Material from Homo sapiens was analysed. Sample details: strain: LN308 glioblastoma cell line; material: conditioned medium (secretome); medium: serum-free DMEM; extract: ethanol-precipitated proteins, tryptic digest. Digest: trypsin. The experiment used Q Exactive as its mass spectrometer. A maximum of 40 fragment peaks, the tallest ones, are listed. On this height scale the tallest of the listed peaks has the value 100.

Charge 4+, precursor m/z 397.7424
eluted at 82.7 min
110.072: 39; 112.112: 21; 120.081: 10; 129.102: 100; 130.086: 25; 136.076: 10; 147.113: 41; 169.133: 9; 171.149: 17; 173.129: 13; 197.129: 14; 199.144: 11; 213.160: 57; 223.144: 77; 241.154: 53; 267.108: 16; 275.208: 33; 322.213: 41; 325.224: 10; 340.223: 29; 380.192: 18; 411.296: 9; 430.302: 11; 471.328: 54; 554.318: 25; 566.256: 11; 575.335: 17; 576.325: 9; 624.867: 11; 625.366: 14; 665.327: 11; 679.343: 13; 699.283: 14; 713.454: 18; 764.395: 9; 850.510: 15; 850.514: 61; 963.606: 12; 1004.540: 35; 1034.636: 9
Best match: [+26.0157]-ITVVDALHEIPVKK - probable, 85%
Error: +0.6 ppm
Explained intensity: 87%
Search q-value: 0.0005
Protein: Insulin-like growth factor-binding protein 7 (IGFBP7, Q16270)
Peak labels:
y1-H2O	129.102
b2-H2O	223.144
y7	850.514
a2	213.160
y4	471.328
b2	241.154
b3-H2O	322.213
y1	147.113
imm(H)	110.072
b9	1004.540
y2	275.208
b3	340.223
b5	554.318
y1-NH3	130.086
a1	112.112
y6	713.454
LHE internal	380.192
VV-CO internal	171.149
y10++	575.335
HE internal	267.108
y11++ 13C	625.366
PV internal	197.129
y8	963.606
VV internal	199.144
y11++	624.867
PVK internal	325.224
PV-CO internal	169.133
y9	1034.636